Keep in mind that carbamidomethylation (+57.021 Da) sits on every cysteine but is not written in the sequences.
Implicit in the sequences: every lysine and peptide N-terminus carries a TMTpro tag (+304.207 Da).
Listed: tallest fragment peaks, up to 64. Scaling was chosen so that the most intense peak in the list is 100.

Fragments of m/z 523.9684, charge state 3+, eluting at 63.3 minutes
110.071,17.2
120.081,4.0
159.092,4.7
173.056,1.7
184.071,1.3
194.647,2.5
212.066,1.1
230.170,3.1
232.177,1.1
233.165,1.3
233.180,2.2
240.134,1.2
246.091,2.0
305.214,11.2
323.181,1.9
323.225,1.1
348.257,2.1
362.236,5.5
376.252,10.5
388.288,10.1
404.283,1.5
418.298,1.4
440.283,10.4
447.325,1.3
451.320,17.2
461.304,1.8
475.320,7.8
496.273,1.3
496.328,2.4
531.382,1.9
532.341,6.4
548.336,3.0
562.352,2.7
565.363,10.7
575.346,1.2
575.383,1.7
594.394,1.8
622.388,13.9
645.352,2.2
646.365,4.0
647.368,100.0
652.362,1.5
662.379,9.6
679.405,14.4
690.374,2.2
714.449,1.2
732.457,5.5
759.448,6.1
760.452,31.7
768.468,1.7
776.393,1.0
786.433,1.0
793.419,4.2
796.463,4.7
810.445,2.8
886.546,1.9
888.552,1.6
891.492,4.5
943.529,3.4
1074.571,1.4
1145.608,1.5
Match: GLGDIMNNK
Posterior probability: 0.99
Other candidates: -
Modified residues: only the fixed ones | Formula: C55[13C]14H118N14[15N]4O20S | Error: -0.5 ppm | Intensity explained: 63% | Backbone bonds with an ion: 8 of 8 | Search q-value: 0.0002 | Measured neutral mass: 1568.883 Da
What each peak is: y1 = 451.320, y2 = 565.363, y3 = 679.405, y4 = 810.445, b1 = 362.236, b2 = 475.320, b3 = 532.341, b4 = 647.368, b5 = 760.452, b6 = 891.492, y2-17 = 548.336, y3-17 = 662.379, y4-17 = 793.419, a2 = 447.325, a5 = 732.457, int GD = 173.056, int MN = 246.091, intact tag = 305.214

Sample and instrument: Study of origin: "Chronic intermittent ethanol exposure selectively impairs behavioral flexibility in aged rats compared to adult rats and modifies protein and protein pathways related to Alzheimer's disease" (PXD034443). Species sampled: Rattus norvegicus. Sample details: material: hippocampus; time: aged (70 weeks old at start); tmt mix: ethanol gavage and water gavage rats; fraction: 10. The proteins had been digested by trypsin. Instrument of acquisition: Q Exactive HF.